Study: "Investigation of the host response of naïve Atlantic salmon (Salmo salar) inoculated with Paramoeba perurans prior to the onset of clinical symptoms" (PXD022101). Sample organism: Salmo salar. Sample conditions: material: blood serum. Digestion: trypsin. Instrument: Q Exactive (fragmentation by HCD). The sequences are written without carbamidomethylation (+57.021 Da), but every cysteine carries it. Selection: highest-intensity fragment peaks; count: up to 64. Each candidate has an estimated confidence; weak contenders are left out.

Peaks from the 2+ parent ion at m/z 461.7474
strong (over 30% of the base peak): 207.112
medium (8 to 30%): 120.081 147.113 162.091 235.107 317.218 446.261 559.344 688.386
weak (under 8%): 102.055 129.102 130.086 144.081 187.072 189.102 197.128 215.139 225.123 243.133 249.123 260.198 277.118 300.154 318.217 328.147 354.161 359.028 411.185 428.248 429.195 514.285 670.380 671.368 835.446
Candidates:
1. SFEIEGLK (0.99)
Mods: none
Elemental formula: C42H67N9O14
Cleavages seen: 6 of 7
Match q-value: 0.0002
Precursor neutral mass: 921.480 Da
Residues whose order the peaks leave open: S1-F2
Interpreted peaks:
- 102.06: immonium E
- 120.08: immonium F
- 129.10: y1-H2O
- 130.09: y1-NH3
- 147.11: y1
- 187.07: int. EG
- 207.11: a2
- 215.14: int. EI-CO
- 225.12: int. EI-H2O
- 235.11: b2
- 243.13: int. EI
- 249.12: int. FE-CO
- 260.20: y2
- 277.12: int. FE
- 300.15: int. IEG
- 317.22: y3
- 428.25: y4-H2O
- 429.20: int. EIEG
- 446.26: y4
- 559.34: y5
- 670.38: y6-H2O
- 688.39: y6